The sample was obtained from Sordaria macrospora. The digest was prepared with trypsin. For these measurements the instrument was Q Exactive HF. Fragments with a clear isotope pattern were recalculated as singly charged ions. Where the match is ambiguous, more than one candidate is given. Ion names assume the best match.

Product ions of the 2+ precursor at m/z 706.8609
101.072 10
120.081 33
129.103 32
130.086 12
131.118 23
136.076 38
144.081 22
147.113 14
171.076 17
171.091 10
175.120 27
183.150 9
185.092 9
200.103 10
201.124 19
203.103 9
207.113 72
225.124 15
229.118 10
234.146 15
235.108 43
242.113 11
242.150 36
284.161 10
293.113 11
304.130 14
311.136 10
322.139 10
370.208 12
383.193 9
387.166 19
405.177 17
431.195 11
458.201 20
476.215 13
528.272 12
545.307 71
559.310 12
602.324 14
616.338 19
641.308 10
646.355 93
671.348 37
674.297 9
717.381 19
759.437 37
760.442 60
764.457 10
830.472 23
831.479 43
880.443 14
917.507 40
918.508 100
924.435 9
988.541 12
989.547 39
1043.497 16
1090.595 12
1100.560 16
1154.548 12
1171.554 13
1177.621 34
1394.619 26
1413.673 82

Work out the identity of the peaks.
147.113 y1 +K | 234.146 y2 +S | 559.310 y5 +PLD | 616.338 y6 +G | 717.381 y7 +T | 880.443 y8 +Y | 1043.497 y9 +Y | 1171.554 y10 +Q | 242.150 b2 +LQ | 370.208 b3 +Q | 129.103 y1-H2O | 130.086 y1-NH3 | 1154.548 y10-NH3 | 641.308 y11-H2O(2+) | 225.124 b2-NH3 | 101.072 imm Q | 136.076 imm Y

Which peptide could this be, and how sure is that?
1. LQQYYTGPLDSK	confident

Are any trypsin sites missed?
Zero missed sites.

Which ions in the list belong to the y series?
y1, y2, y5, y6, y7, y8, y9 and y10.

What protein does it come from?
Tr-type G domain-containing protein (SMACR_05788, A0A8S8ZHF0), residues 462 to 473.